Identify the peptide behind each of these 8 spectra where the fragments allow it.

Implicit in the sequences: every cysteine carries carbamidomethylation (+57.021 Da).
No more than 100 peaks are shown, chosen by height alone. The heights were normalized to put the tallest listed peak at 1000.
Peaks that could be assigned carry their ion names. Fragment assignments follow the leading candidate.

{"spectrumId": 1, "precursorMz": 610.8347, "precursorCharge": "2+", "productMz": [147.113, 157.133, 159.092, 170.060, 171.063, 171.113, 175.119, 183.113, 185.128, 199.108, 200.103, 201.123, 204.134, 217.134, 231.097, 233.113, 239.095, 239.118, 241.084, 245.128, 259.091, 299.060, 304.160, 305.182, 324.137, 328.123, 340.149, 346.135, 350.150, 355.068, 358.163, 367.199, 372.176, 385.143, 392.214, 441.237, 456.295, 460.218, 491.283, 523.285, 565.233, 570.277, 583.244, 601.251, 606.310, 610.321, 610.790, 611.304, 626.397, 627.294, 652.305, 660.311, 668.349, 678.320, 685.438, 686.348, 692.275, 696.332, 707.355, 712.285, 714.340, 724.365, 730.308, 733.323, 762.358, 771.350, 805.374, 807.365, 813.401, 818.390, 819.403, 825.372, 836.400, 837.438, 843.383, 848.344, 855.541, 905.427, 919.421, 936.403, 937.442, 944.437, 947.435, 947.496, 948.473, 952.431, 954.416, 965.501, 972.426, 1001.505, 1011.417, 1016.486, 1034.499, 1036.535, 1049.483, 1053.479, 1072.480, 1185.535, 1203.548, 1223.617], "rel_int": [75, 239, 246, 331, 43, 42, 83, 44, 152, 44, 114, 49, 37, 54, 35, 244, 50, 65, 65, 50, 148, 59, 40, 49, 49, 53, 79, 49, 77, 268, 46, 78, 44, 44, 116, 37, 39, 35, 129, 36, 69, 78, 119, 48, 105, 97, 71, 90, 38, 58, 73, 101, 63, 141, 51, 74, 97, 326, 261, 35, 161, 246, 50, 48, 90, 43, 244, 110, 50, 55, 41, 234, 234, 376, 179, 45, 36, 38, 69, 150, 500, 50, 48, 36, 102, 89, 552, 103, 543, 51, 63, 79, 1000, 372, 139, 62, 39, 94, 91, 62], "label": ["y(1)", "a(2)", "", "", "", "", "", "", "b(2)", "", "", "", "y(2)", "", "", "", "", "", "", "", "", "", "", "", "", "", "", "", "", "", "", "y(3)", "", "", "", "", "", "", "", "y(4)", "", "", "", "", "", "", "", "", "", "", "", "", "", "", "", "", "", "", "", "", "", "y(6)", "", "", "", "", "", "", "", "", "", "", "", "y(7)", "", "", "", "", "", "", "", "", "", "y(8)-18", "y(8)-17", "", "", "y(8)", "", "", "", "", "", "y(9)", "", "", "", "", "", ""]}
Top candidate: AIAQLNSK[Formyl]YGK (prob. 0.90)
Precursor mass error: -1.0 ppm | Protein match: Neprilysin (MME, P08473) | Species: Homo sapiens

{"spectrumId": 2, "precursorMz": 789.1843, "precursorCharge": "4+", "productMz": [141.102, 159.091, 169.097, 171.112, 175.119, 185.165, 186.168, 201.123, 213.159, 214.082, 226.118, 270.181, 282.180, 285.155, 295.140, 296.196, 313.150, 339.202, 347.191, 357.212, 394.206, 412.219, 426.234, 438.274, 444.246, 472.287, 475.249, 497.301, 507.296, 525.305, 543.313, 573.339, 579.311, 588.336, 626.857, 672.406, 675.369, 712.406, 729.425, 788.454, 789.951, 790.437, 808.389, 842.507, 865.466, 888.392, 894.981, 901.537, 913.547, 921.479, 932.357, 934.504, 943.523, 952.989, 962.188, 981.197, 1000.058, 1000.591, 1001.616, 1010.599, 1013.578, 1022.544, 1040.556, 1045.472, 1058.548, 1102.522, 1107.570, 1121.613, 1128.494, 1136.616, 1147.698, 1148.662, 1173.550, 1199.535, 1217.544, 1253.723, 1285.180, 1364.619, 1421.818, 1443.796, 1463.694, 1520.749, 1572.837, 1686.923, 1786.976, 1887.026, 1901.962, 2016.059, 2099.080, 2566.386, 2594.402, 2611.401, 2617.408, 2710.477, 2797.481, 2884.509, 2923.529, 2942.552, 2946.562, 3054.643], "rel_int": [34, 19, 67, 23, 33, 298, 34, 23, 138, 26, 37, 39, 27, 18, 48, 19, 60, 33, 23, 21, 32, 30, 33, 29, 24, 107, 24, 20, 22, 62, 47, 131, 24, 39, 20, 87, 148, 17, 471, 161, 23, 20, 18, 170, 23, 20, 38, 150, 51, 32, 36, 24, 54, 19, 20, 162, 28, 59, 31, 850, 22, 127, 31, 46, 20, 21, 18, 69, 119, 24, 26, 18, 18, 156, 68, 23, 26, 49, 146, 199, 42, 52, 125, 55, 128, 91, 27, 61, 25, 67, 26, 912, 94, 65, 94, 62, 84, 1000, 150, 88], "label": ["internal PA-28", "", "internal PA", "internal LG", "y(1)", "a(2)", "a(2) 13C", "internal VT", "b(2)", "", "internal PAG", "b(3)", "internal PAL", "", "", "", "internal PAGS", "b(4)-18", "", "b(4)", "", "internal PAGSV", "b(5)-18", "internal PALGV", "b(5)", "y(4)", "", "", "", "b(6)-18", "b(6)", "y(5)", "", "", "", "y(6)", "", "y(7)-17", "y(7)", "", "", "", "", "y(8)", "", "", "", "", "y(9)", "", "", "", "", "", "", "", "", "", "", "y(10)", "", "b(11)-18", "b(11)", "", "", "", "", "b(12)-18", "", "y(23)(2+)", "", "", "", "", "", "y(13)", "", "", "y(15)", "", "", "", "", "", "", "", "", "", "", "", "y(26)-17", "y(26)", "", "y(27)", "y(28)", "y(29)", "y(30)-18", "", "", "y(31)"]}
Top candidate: VLGSSVPLEASVLVTIEPAGSVPALGVTPTVR, carrying a potassium ion in place of a proton (+37.956 Da) at an undetermined site (prob. 0.90)
Protein match: Basement membrane-specific heparan sulfate proteoglycan core protein (HSPG2, P98160) | Species: Homo sapiens

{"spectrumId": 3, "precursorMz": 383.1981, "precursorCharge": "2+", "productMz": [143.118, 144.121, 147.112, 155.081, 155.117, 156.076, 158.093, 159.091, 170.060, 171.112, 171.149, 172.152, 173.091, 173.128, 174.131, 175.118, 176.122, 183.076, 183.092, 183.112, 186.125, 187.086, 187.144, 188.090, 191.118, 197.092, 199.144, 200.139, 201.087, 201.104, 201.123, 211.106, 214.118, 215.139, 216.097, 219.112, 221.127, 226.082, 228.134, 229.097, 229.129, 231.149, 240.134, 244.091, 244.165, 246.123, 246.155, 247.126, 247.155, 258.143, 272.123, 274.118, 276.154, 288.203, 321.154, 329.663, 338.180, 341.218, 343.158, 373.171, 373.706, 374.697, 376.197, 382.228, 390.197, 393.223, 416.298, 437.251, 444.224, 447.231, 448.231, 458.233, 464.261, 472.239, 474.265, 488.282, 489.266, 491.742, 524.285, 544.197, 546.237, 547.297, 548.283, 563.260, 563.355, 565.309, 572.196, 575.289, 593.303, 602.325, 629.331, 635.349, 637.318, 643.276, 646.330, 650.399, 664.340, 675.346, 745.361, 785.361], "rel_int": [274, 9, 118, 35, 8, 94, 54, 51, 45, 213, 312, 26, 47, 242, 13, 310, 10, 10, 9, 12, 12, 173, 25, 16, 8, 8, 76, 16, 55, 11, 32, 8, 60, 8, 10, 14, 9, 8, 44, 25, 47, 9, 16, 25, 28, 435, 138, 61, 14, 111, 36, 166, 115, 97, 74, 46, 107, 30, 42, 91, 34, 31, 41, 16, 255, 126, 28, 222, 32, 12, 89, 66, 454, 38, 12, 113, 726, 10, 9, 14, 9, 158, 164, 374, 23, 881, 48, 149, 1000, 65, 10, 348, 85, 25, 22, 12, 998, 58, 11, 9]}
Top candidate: unassigned

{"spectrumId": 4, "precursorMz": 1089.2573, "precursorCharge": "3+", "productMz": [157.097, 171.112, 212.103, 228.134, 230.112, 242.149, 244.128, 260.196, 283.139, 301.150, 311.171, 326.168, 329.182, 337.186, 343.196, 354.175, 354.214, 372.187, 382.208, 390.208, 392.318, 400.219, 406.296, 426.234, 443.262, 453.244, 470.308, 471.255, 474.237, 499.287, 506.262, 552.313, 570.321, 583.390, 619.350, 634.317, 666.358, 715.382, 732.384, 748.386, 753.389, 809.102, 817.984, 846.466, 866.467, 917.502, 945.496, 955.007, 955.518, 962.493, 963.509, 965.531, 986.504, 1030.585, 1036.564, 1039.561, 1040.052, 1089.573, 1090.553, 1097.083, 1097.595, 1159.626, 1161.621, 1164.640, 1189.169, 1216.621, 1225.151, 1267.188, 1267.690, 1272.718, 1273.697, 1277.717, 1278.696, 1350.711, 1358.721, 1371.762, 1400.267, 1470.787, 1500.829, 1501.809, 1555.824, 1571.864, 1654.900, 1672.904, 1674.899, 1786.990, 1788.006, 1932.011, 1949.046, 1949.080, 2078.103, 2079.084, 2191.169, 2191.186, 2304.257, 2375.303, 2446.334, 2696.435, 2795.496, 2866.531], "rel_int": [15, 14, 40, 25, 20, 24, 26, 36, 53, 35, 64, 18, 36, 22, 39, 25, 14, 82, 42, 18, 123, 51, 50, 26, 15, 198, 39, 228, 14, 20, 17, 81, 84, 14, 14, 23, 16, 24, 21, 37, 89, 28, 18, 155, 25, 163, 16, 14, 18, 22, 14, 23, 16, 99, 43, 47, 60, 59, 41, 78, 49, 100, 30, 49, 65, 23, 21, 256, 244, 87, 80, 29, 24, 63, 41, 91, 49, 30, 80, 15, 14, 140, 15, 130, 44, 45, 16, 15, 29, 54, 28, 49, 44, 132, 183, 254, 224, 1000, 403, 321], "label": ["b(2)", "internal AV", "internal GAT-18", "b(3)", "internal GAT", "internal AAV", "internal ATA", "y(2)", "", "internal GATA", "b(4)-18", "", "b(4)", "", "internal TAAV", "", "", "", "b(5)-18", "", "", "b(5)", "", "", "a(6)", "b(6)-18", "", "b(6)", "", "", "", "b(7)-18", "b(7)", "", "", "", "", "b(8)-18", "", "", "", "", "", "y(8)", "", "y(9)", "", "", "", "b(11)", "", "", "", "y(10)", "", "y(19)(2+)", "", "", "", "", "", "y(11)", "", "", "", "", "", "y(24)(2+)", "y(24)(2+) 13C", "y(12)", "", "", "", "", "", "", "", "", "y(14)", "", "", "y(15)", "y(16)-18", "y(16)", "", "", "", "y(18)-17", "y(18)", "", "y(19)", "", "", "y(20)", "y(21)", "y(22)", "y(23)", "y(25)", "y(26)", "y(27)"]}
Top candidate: VGATAAVYSAAILEYLTAEVLELAGNASK[Methyl]DLK (prob. 0.70) or VGATAAVYSAAILEYLTAEVLELAGNASKD[Methyl]LK (prob. 0.10) or none of these (prob. 0.20)

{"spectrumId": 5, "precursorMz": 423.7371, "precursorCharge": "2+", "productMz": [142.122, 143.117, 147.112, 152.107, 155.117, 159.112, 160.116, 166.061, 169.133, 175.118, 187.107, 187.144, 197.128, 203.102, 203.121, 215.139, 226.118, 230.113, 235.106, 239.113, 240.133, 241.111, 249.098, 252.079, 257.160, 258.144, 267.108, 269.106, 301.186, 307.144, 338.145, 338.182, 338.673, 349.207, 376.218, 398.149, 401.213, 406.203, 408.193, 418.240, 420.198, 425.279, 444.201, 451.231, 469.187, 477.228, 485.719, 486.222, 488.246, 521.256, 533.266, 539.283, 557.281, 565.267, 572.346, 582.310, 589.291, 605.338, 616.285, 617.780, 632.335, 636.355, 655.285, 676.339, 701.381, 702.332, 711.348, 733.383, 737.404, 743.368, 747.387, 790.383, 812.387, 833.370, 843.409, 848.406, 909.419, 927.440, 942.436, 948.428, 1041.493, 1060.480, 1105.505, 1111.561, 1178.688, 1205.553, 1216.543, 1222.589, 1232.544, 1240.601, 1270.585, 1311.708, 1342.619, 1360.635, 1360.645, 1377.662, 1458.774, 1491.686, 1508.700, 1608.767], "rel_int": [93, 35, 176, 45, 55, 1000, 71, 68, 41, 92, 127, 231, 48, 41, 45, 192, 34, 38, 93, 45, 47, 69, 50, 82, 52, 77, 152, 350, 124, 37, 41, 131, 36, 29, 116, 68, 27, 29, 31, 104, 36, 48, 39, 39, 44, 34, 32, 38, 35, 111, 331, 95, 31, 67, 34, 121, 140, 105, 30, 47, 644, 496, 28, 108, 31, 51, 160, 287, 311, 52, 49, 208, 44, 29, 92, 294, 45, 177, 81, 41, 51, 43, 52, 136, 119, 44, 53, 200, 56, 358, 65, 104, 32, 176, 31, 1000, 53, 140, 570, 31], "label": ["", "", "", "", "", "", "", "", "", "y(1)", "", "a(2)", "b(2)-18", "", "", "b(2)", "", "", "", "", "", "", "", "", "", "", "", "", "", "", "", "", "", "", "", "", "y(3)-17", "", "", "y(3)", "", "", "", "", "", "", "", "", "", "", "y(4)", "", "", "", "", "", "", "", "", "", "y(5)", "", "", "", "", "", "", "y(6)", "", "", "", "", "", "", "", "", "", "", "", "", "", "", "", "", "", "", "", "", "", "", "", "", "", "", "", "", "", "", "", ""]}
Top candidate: LTVDK[Formyl]SR (prob. 0.90)
Precursor mass error: -1.2 ppm

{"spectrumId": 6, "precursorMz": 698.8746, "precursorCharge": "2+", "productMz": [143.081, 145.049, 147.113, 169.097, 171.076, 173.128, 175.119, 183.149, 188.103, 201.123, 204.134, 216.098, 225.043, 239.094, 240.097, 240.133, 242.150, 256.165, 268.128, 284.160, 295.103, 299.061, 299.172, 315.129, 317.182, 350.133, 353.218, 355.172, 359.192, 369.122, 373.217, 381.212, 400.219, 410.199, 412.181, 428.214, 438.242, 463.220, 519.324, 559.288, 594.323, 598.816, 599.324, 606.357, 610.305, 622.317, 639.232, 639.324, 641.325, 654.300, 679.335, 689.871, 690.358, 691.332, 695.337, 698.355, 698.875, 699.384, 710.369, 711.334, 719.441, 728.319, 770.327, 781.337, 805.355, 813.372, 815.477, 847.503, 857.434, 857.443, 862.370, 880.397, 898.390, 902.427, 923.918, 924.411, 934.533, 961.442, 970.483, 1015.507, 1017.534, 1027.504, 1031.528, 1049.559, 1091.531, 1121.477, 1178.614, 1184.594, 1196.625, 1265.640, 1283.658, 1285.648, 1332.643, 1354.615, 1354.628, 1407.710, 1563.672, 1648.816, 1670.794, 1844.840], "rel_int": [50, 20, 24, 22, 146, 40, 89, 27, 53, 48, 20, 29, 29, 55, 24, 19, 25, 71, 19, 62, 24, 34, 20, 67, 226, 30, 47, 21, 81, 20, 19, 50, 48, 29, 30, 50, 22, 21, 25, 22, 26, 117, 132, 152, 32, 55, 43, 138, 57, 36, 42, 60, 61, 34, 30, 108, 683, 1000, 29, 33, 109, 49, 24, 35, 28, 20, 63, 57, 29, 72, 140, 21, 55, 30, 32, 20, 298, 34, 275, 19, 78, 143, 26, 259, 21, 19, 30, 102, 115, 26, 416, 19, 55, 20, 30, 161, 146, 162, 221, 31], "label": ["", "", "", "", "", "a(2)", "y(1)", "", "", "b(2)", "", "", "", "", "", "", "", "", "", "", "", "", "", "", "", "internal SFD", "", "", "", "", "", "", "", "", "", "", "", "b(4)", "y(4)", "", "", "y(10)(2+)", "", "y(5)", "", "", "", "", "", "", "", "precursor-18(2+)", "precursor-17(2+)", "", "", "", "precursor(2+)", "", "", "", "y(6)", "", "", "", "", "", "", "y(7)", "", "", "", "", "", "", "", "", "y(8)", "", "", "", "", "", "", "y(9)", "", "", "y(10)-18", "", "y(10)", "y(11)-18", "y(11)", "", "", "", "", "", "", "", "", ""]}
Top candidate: ISFDSQISTTK[Methyl]R (prob. 0.85) or none of these (prob. 0.15)
Precursor mass error: -0.8 ppm | Protein match: Laminin subunit alpha-5 (LAMA5, O15230) | Species: Homo sapiens

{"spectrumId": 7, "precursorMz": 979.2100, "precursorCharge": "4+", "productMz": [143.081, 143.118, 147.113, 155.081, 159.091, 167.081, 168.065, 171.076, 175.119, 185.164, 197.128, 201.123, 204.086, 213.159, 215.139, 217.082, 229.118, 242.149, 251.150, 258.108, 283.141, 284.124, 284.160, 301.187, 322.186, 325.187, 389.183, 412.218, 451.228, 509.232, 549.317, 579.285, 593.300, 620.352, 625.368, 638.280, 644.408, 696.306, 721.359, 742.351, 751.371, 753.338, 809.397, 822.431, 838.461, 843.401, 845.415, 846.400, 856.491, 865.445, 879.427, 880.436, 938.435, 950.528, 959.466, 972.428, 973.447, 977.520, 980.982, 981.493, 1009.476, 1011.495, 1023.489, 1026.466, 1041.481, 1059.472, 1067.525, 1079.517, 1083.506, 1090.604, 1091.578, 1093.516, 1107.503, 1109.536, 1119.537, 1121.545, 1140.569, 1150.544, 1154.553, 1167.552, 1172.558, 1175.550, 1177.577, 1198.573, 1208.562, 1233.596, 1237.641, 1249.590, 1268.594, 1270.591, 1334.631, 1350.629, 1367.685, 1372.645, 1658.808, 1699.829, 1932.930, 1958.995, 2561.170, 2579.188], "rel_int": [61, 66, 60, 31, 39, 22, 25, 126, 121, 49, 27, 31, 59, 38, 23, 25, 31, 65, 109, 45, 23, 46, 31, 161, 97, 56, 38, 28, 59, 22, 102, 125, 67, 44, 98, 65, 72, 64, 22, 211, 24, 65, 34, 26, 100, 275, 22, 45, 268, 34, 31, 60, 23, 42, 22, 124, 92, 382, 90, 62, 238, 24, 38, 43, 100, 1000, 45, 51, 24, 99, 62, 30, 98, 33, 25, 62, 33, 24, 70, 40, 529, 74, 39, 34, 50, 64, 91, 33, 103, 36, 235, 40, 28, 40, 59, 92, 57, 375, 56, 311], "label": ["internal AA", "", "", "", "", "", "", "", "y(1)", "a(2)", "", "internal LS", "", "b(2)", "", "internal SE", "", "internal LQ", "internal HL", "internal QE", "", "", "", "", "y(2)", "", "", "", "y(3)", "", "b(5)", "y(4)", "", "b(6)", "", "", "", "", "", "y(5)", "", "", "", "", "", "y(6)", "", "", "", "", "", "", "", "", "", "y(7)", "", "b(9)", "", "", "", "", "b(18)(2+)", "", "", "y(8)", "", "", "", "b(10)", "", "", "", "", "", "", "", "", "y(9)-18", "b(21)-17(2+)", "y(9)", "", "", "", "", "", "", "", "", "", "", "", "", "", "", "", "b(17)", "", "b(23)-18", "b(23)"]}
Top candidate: VLQHAASNK[Formyl]LFEGENEHLSSMNNYLSETYQEFR (prob. 0.90)
Precursor mass error: +2.4 ppm | Protein match: Ras GTPase-activating-like protein IQGAP2 (IQGAP2, Q13576) | Species: Homo sapiens

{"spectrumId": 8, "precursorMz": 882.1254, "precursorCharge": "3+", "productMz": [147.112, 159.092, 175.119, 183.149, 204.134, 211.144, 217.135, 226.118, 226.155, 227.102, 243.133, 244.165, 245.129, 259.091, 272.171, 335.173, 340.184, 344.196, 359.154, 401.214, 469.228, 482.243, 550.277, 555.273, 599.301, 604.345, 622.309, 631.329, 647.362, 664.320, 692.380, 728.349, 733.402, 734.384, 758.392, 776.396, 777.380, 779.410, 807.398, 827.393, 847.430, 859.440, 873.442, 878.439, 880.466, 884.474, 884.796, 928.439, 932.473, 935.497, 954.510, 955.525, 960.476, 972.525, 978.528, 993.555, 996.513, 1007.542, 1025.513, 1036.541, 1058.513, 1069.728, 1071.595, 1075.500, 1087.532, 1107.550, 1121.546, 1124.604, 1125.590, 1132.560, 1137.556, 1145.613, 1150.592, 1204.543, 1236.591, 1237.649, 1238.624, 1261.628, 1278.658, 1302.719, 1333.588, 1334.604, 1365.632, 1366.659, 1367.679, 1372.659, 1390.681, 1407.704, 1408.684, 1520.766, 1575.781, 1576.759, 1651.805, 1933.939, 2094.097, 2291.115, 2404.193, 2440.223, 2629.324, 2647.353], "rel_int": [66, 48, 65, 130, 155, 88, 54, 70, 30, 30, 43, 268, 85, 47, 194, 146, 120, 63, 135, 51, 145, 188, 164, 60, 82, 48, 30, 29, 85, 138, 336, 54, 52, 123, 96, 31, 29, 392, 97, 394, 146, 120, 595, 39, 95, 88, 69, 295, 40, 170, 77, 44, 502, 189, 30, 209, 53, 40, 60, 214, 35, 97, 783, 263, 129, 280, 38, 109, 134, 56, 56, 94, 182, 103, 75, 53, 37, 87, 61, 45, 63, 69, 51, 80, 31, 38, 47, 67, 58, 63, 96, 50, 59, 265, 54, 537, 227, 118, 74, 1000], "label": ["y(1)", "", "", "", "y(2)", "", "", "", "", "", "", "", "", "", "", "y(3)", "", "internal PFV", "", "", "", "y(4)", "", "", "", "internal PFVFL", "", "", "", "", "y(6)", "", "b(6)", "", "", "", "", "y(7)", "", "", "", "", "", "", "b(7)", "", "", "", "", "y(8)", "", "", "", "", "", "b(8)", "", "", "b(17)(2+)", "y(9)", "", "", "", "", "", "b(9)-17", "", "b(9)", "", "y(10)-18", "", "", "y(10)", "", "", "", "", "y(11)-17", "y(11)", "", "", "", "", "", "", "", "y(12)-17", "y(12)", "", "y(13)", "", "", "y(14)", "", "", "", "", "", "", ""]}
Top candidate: FNKPFVFLMIEQNTK[Formyl]SPLFMGK (prob. 0.90)
Precursor mass error: -1.9 ppm | Protein match: Alpha-1-antitrypsin (SERPINA1, P01009) | Species: Homo sapiens

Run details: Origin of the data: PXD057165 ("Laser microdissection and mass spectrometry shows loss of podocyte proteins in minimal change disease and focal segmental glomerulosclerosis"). The material is from Homo sapiens. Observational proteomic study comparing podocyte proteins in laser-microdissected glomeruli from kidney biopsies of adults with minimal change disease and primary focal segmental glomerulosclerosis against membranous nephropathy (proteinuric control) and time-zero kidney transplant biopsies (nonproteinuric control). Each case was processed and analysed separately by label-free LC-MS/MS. Conditions of this sample: material: kidney glomeruli (laser-microdissected, FFPE biopsy); clinical group: membranous nephropathy. Digested with trypsin. Spectrometer: Q Exactive.